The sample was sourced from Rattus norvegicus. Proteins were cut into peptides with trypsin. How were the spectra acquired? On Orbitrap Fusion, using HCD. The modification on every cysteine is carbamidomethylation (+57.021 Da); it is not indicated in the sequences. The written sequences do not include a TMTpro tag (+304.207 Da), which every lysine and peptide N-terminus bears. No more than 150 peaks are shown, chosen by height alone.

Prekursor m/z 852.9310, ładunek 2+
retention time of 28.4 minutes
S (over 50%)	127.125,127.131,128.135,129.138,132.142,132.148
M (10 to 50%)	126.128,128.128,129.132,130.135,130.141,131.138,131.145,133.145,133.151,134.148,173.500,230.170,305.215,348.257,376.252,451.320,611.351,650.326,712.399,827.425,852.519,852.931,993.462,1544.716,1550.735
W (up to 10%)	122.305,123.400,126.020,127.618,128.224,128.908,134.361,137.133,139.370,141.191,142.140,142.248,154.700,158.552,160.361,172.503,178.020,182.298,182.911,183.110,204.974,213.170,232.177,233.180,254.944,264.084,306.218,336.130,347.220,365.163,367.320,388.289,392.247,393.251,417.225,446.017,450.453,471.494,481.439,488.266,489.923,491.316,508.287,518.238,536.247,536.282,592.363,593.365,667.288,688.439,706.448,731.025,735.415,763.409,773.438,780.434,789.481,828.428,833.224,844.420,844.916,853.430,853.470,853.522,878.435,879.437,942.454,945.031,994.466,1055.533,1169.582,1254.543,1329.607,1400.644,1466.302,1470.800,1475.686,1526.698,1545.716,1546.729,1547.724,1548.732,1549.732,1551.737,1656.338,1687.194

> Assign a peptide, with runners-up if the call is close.
ACNLDDTCK
ID confidence: 0.99

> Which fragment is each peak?
451.320 y1, 611.351 y2, 712.399 y3, 827.425 y4, 942.454 y5, 1055.533 y6, 1169.582 y7, 1329.607 y8, 376.252 b1, 536.282 b2, 650.326 b3, 763.409 b4, 878.435 b5, 993.462 b6, 1254.543 b8, 348.257 a1, 508.287 a2, 735.415 a4, 844.420 parent-NH3++, 852.931 parent++, 305.215 cleaved tag, 126.128 tag reporter, 127.125 tag reporter, 127.131 tag reporter, 128.128 tag reporter, 128.135 tag reporter, 129.132 tag reporter, 129.138 tag reporter, 130.135 tag reporter, 130.141 tag reporter, 131.138 tag reporter, 131.145 tag reporter, 132.142 tag reporter, 132.148 tag reporter, 133.145 tag reporter, 133.151 tag reporter, 134.148 tag reporter, 306.218 cleaved tag isotope, 828.428 y4 isotope, 844.916 parent-NH3++ isotope, 853.430 parent++ isotope, 879.437 b5 isotope, 994.466 b6 isotope

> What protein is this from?
GDNF family receptor alpha-1 (Gfra1, Q62997), residues 160 to 168.